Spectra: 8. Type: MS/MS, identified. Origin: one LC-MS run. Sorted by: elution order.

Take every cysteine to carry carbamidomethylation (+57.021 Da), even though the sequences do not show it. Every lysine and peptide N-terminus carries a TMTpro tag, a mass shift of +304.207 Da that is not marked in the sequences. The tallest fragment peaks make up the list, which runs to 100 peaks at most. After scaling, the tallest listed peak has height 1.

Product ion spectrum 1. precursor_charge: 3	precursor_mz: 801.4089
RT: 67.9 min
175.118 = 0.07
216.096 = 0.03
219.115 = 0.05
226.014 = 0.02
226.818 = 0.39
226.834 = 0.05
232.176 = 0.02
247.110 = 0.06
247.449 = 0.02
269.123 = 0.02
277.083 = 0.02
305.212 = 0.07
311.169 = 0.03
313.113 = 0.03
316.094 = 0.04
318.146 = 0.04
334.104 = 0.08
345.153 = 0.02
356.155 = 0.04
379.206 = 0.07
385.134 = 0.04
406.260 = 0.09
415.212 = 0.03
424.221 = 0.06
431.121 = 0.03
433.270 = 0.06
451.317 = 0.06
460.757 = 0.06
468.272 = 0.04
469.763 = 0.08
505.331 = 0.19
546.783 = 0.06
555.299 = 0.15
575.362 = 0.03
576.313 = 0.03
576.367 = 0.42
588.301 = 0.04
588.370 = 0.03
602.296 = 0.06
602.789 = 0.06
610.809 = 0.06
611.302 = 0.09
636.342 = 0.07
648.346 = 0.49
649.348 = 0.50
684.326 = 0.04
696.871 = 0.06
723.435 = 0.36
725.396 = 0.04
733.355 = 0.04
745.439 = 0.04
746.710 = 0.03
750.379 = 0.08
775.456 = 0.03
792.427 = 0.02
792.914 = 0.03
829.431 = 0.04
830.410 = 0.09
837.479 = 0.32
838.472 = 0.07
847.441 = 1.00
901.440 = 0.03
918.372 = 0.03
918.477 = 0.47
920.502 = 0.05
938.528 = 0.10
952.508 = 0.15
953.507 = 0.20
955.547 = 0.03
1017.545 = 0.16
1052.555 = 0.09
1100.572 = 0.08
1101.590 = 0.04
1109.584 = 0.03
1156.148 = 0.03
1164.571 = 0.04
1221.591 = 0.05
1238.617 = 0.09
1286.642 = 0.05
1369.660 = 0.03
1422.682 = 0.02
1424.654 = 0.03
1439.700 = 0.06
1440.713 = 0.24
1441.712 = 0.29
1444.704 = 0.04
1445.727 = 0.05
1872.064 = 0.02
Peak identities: 175.118 -> y1 | 379.206 -> y3 | 636.342 -> y6 | 750.379 -> y7 | 847.441 -> y8 | 424.221 -> y8^2 | 918.477 -> y9 | 1017.545 -> y10 | 1164.571 -> y11 | 406.260 -> b1 | 505.331 -> b2 | 576.367 -> b3 | 723.435 -> b4 | 837.479 -> b5 | 938.528 -> b6 | 1052.555 -> b7 | 1109.584 -> b8 | 1238.617 -> b9 | 733.355 -> y7-NH3 | 829.431 -> y8-H2O | 830.410 -> y8-NH3 | 415.212 -> y8-H2O^2 | 901.440 -> y9-NH3 | 1100.572 -> y11-CH4SO | 1286.642 -> y13-CH4SO | 920.502 -> b6-H2O | 1221.591 -> b9-NH3 | 216.096 -> int NT | 219.115 -> int M[+15.9949]V-CO | 247.110 -> int M[+15.9949]V | 269.123 -> int PNG | 277.083 -> int EM[+15.9949] | 316.094 -> int GEM[+15.9949]-H2O | 318.146 -> int M[+15.9949]VA | 334.104 -> int GEM[+15.9949] | 356.155 -> int PNGS | 305.212 -> whole tag
Top candidate: TVAFNTNGEM[+15.9949]VAPNGSIGFR - 0.99
Theoretical neutral mass: 2401.2021 Da
Matched intensity: 52%
Residues the ladder does not order: G15-I17, G18-F19

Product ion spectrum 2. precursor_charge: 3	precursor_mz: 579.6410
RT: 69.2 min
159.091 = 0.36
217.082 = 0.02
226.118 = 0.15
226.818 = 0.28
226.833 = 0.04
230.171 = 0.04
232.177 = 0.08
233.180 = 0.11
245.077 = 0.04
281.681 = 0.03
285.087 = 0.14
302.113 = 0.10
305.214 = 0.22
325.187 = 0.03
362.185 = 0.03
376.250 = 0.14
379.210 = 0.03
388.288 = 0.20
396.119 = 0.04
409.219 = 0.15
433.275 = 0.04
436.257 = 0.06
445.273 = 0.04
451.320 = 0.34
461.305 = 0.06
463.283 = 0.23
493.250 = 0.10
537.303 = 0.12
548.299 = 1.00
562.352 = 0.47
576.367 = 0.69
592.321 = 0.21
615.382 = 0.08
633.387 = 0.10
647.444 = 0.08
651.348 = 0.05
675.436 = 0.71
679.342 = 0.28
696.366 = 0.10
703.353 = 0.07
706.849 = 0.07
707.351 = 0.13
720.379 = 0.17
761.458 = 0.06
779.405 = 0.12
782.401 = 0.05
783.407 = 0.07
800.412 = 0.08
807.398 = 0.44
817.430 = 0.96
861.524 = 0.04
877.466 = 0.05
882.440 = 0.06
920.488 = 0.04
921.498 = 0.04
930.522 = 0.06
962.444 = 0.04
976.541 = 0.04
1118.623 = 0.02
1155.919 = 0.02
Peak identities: 379.210 -> y3 | 493.250 -> y4 | 592.321 -> y5 | 720.379 -> y6 | 817.430 -> y7 | 409.219 -> y7^2 | 930.522 -> y8 | 376.250 -> b1 | 433.275 -> b2 | 548.299 -> b3 | 679.342 -> b4 | 807.398 -> b5 | 920.488 -> b6 | 362.185 -> y3-NH3 | 703.353 -> y6-NH3 | 800.412 -> y7-NH3 | 651.348 -> a4 | 779.405 -> a5 | 325.187 -> int PQV | 305.214 -> whole tag | 921.498 -> b6 M+1
Top candidate: AGDMQLPQVNGFR - 0.99
Theoretical neutral mass: 1735.9000 Da
Matched intensity: 44%
Residues the ladder does not order: G11-R13

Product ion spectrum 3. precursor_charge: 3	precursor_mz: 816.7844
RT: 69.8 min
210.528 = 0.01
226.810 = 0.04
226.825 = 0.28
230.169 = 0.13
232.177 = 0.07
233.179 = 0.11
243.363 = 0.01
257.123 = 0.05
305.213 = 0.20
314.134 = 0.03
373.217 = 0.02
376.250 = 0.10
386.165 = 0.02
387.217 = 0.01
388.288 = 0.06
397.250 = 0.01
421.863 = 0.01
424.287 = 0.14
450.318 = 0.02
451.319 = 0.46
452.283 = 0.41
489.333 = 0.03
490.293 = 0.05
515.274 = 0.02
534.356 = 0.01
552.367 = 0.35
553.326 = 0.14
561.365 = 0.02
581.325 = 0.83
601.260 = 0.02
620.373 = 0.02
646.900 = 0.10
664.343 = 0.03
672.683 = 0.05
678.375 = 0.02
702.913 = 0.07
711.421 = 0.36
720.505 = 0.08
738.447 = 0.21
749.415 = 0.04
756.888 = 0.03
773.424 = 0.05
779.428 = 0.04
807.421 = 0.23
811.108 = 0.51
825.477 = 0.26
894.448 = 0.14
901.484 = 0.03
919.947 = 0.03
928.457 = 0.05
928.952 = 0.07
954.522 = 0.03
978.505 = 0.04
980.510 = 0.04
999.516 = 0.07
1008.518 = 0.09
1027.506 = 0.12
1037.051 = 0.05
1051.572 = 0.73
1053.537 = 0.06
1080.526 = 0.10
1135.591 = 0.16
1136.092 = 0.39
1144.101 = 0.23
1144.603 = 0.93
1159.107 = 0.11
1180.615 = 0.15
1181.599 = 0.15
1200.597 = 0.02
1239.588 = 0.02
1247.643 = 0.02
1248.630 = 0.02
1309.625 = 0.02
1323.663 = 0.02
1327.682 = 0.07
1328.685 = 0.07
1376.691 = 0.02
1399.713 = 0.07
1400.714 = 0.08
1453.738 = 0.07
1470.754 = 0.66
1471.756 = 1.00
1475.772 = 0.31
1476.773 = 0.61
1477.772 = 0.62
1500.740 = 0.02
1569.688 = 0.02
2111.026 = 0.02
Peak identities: 451.319 -> y1 | 720.505 -> y3 | 646.900 -> y8^2 | 711.421 -> y9^2 | 980.510 -> y13^2 | 1037.051 -> y14^2 | 376.250 -> b1 | 489.333 -> b2 | 620.373 -> b3 | 749.415 -> b4 | 1027.506 -> b6 | 756.888 -> b10^2 | 999.516 -> b14^2 | 702.913 -> y9-NH3^2 | 811.108 -> prec-NH3^3 | 305.213 -> whole tag
Top candidate: ALMEYDESLRSELRK - 0.99
Theoretical neutral mass: 2447.3339 Da
Matched intensity: 17%
Residues the ladder does not order: Y5-D6, S8-R10, S11-E12, L13-R14
Another precursor seems to contribute: FEPESWTK (2+, m/z 816.45): 552.367 -> y2 | 581.325 -> b2 | 678.375 -> b3 | 738.447 -> y3 | 807.421 -> b4 | 825.477 -> y4 | 894.448 -> b5 | 954.522 -> y5 | 1051.572 -> y6 | 1080.526 -> b6 | 1180.615 -> y7

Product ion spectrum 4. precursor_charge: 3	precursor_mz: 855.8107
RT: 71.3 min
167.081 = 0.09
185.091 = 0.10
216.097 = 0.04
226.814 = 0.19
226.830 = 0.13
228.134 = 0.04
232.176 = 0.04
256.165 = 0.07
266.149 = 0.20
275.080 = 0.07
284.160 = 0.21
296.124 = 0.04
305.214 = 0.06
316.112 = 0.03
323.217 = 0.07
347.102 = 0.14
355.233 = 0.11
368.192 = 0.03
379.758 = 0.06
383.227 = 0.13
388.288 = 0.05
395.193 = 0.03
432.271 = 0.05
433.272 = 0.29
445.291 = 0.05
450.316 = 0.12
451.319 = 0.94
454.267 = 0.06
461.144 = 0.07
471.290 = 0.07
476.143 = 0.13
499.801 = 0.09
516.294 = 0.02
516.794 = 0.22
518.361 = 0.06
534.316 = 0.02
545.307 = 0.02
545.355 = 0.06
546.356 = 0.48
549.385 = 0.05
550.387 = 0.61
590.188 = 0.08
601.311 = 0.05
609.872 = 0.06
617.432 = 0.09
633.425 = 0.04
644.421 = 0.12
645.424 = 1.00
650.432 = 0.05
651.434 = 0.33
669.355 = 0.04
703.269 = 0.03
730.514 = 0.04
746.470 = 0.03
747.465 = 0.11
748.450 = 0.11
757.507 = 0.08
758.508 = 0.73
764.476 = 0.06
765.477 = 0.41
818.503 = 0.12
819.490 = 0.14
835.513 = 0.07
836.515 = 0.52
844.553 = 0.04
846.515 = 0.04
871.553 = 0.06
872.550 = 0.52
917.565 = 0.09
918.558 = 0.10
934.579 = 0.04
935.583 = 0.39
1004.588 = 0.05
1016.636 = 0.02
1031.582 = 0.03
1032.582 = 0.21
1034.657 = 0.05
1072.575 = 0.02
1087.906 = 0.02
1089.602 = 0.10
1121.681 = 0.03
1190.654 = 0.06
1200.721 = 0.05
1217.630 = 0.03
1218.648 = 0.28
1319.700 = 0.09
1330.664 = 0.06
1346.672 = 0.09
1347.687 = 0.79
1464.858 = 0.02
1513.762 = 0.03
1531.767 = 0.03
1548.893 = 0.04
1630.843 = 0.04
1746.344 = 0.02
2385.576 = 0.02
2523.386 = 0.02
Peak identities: 451.319 -> y1 | 550.387 -> y2 | 651.434 -> y3 | 765.477 -> y4 | 836.515 -> y5 | 935.583 -> y6 | 1034.657 -> y7 | 1121.681 -> y8 | 609.872 -> y9^2 | 433.272 -> b1 | 546.356 -> b2 | 645.424 -> b3 | 758.508 -> b4 | 872.550 -> b5 | 1032.582 -> b6 | 1089.602 -> b7 | 1218.648 -> b8 | 1347.687 -> b9 | 1531.767 -> b11 | 1630.843 -> b12 | 633.425 -> y3-H2O | 747.465 -> y4-H2O | 748.450 -> y4-NH3 | 818.503 -> y5-H2O | 819.490 -> y5-NH3 | 917.565 -> y6-H2O | 918.558 -> y6-NH3 | 1016.636 -> y7-H2O | 1200.721 -> y9-H2O | 1072.575 -> b7-NH3 | 1330.664 -> b9-NH3 | 1513.762 -> b11-H2O | 518.361 -> a2 | 617.432 -> a3 | 730.514 -> a4 | 844.553 -> a5 | 1004.588 -> a6 | 1190.654 -> a8 | 1319.700 -> a9 | 167.081 -> int PS-H2O | 185.091 -> int PS | 216.097 -> int NT | 228.134 -> int LN | 266.149 -> int PSV-H2O | 275.080 -> int NC | 284.160 -> int PSV | 316.112 -> int GEE | 347.102 -> int CGE | 383.227 -> int PSVV | 454.267 -> int PSVVA | 461.144 -> int NCGE | 476.143 -> int CGEE | 305.214 -> whole tag
Top candidate: QIVLNCGEEPSVVANTVK - 0.99
Theoretical neutral mass: 2564.4129 Da
Matched intensity: 80%
Residues the ladder does not order: none

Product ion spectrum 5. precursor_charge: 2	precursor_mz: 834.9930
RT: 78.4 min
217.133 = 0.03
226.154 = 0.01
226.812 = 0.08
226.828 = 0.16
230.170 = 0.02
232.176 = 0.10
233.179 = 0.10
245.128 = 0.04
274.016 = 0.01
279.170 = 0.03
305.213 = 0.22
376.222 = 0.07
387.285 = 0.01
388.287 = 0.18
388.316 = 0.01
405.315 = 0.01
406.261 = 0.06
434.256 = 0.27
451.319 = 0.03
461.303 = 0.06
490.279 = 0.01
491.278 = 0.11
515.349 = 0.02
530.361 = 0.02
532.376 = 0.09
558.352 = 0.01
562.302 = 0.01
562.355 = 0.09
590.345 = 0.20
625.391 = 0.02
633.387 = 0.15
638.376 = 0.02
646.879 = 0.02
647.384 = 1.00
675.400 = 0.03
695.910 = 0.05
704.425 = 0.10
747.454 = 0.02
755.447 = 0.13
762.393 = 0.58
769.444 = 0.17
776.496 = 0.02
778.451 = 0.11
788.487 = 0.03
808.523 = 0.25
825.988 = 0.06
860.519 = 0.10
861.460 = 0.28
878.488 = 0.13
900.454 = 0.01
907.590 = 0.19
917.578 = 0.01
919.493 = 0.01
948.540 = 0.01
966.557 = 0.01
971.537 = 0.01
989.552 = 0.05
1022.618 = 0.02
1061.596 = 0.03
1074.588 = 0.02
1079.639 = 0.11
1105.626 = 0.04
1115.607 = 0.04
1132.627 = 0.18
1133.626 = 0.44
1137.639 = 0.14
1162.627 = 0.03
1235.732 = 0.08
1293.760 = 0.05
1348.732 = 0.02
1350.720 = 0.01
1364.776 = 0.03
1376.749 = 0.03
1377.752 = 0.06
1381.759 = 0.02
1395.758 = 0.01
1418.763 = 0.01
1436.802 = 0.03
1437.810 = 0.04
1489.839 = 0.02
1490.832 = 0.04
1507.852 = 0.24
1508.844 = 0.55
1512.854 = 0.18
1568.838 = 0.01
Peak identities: 279.170 -> y2 | 376.222 -> y3 | 808.523 -> y4 | 907.590 -> y5 | 1022.618 -> y6 | 1079.639 -> y7 | 1235.732 -> y9 | 434.256 -> b1 | 491.278 -> b2 | 590.345 -> b3 | 762.393 -> b5 | 861.460 -> b6 | 1293.760 -> b7 | 647.384 -> b7^2 | 695.910 -> b8^2 | 769.444 -> b9^2 | 638.376 -> b7-H2O^2 | 406.261 -> a1 | 562.355 -> a3 | 825.988 -> prec-H2O^2 | 217.133 -> int PF-CO | 245.128 -> int PF | 530.361 -> int KP | 532.376 -> int VK | 704.425 -> int GDVK | 776.496 -> int VKPF | 305.213 -> whole tag
Top candidate: EGVGDVKPFL - 0.99
Theoretical neutral mass: 1667.9744 Da
Matched intensity: 52%
Residues the ladder does not order: none

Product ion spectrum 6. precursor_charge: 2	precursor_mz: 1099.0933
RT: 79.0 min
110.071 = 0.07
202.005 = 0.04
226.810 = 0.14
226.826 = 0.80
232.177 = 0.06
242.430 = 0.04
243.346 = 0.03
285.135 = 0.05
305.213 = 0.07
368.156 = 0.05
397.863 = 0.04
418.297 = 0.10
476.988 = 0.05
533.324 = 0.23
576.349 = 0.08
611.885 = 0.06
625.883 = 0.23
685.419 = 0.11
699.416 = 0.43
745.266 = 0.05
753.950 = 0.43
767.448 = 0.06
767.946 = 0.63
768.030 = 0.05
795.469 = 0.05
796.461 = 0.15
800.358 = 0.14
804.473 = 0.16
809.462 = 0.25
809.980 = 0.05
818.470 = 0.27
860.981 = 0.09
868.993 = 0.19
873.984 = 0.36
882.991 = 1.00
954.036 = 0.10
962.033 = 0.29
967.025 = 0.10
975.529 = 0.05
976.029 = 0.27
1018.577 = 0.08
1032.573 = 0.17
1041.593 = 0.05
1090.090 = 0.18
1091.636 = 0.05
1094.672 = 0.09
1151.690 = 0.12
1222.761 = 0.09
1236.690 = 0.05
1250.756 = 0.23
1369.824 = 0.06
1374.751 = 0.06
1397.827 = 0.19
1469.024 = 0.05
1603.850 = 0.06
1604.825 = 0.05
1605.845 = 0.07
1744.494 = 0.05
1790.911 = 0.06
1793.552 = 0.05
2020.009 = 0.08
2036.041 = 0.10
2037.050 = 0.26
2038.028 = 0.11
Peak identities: 800.358 -> y6 | 418.297 -> b1 | 533.324 -> b2 | 1094.672 -> b4 | 1151.690 -> b5 | 1250.756 -> b6 | 625.883 -> b6^2 | 1397.827 -> b7 | 699.416 -> b7^2 | 767.946 -> b8^2 | 818.470 -> b9^2 | 882.991 -> b10^2 | 976.029 -> b11^2 | 1032.573 -> b12^2 | 809.462 -> b9-H2O^2 | 873.984 -> b10-H2O^2 | 967.025 -> b11-H2O^2 | 1222.761 -> a6 | 1369.824 -> a7 | 1090.090 -> prec-H2O^2 | 285.135 -> int FH | 368.156 -> int HTE | 110.071 -> imm. H | 305.213 -> whole tag
Top candidate: IDKEGVFHTEWLD - 0.99
Theoretical neutral mass: 2196.1712 Da
Matched intensity: 55%
Residues the ladder does not order: K3-E4

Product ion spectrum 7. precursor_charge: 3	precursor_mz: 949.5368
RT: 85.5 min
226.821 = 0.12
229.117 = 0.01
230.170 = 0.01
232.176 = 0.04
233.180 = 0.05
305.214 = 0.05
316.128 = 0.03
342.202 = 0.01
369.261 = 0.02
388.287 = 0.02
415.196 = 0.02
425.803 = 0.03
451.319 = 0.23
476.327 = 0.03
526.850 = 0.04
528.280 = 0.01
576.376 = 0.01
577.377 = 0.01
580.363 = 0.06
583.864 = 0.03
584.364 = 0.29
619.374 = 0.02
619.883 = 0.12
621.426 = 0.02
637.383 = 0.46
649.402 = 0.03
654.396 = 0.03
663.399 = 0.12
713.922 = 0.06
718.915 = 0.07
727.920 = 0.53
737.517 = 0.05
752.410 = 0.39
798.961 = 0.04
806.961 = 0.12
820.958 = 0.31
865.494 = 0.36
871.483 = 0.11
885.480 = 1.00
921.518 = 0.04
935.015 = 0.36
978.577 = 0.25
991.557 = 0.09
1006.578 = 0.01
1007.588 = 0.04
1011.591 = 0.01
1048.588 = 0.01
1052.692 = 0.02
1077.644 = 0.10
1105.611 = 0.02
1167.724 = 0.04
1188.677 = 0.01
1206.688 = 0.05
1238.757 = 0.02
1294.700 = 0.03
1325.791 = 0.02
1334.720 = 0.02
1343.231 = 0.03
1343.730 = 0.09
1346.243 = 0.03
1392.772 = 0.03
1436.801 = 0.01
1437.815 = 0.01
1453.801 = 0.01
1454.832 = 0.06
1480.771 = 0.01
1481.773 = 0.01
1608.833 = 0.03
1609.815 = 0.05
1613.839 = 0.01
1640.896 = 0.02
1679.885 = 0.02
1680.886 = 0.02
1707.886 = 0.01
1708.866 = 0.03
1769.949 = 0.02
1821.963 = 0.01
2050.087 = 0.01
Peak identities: 451.319 -> y1 | 580.363 -> y2 | 637.383 -> y3 | 752.410 -> y4 | 865.494 -> y5 | 978.577 -> y6 | 1077.644 -> y7 | 1206.688 -> y8 | 1392.772 -> y9 | 1608.833 -> y11 | 1679.885 -> y12 | 737.517 -> b1 | 369.261 -> b1^2 | 425.803 -> b2^2 | 476.327 -> b3^2 | 1052.692 -> b4 | 526.850 -> b4^2 | 1167.724 -> b5 | 584.364 -> b5^2 | 1238.757 -> b6 | 619.883 -> b6^2 | 1325.791 -> b7 | 663.399 -> b7^2 | 1454.832 -> b8 | 727.920 -> b8^2 | 820.958 -> b9^2 | 1769.949 -> b10 | 885.480 -> b10^2 | 935.015 -> b11^2 | 991.557 -> b12^2 | 1105.611 -> b14^2 | 619.374 -> y3-H2O | 1188.677 -> y8-H2O | 654.396 -> b7-H2O^2 | 1437.815 -> b8-NH3 | 718.915 -> b8-H2O^2 | 229.117 -> int EV | 316.128 -> int EW | 342.202 -> int EVL | 415.196 -> int WEV | 528.280 -> int WEVL | 305.214 -> whole tag | 1680.886 -> y12 M+1
Top candidate: KLTTDASEWEVLLDGEK - 0.99
Theoretical neutral mass: 2845.5895 Da
Matched intensity: 82%
Residues the ladder does not order: none

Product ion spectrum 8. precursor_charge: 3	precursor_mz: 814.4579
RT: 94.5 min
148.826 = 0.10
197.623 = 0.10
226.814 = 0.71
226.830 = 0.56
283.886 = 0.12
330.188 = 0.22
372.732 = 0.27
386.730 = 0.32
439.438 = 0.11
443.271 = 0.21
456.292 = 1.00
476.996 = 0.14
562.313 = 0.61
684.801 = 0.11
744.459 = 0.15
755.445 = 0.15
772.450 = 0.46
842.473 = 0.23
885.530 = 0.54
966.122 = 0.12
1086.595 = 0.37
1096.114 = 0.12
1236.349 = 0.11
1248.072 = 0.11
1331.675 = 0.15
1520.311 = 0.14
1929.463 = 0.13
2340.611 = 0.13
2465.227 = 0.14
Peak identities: 456.292 -> y4 | 755.445 -> y7 | 842.473 -> y8 | 1086.595 -> y10 | 562.313 -> b2 | 772.450 -> b4 | 885.530 -> b5 | 744.459 -> a4
Top candidate: EQPILLLDEPFSALDPALR - 0.90
Theoretical neutral mass: 2440.3538 Da
Matched intensity: 46%
Residues the ladder does not order: E1-Q2, P3-I4, L6-E9, P10-F11, A13-D15, P16-R19

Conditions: Protease used: trypsin. The mass spectrometer used for acquisition was Orbitrap Fusion Lumos.